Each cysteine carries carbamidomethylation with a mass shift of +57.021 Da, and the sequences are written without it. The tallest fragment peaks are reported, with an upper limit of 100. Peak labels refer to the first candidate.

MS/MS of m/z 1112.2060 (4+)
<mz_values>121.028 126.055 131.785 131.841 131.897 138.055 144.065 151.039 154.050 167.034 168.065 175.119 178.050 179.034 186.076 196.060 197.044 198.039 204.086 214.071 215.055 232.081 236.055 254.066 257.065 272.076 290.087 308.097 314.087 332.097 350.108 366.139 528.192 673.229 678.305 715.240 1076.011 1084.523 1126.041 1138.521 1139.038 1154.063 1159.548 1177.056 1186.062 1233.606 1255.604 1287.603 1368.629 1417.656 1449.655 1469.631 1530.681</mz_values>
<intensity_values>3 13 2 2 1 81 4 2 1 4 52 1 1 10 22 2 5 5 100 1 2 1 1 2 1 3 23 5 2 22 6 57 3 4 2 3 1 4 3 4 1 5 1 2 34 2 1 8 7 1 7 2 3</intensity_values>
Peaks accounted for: no ion series assigned
Peptide matches: unassigned

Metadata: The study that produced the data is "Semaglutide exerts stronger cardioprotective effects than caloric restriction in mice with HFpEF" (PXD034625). Origin (species): Mus musculus. Recorded for this sample: material: blood plasma. Cleavage enzyme: trypsin. Method used for fragmentation: HCD.